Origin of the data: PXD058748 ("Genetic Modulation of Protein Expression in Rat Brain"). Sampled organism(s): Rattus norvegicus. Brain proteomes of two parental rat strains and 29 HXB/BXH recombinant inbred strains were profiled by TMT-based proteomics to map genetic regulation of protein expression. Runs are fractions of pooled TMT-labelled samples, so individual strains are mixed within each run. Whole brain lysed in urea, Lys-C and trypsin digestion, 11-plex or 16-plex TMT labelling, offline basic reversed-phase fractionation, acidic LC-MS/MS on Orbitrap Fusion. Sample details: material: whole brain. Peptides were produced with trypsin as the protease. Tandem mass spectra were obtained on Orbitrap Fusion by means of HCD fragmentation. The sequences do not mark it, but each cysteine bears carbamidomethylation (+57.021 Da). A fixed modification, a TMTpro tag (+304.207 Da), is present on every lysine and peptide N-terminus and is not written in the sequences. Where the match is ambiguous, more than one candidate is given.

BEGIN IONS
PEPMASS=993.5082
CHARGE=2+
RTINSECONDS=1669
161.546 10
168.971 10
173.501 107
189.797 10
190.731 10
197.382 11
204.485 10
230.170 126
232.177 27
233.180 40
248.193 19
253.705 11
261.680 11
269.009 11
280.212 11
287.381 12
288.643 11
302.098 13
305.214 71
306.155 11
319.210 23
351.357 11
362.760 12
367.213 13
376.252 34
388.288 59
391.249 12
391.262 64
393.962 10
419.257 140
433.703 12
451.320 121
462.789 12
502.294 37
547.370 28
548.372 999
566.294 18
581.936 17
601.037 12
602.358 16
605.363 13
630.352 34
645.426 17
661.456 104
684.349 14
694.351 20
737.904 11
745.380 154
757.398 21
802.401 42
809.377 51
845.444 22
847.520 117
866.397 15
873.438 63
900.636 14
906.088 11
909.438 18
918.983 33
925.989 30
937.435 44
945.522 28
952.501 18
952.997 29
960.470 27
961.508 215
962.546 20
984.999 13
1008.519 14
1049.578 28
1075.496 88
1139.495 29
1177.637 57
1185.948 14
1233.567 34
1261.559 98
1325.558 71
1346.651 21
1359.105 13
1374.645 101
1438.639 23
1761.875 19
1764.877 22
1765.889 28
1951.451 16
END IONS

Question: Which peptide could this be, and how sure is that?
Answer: NM(+15.99)QDGASDGEIPK (99%)

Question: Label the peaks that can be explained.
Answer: 451.320 is y1 | 548.372 is y2 | 661.456 is y3 | 847.520 is y5 | 962.546 is y6 | 1049.578 is y7 | 1177.637 is y9 | 419.257 is b1 | 566.294 is b2 | 694.351 is b3 | 809.377 is b4 | 866.397 is b5 | 937.435 is b6 | 1139.495 is b8 | 1325.558 is b10 | 1438.639 is b11 | 945.522 is y6-NH3 | 502.294 is b2-CH4SO | 630.352 is b3-CH4SO | 745.380 is b4-CH4SO | 802.401 is b5-CH4SO | 873.438 is b6-CH4SO | 960.470 is b7-CH4SO | 1075.496 is b8-CH4SO | 1261.559 is b10-CH4SO | 1374.645 is b11-CH4SO | 391.262 is a1 | 909.438 is a6 | 961.508 is precursor-CH4SO^2 | 984.999 is precursor-NH3^2 | 302.098 is int(DGE) | 305.214 is cleaved tag

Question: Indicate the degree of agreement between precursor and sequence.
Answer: The theoretical m/z is 993.5083, which gives an error of -0.1 ppm.

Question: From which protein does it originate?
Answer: Katanin p60 ATPase-containing subunit A-like 1 (Katnal1, Q5XIK7), residues 166 to 178.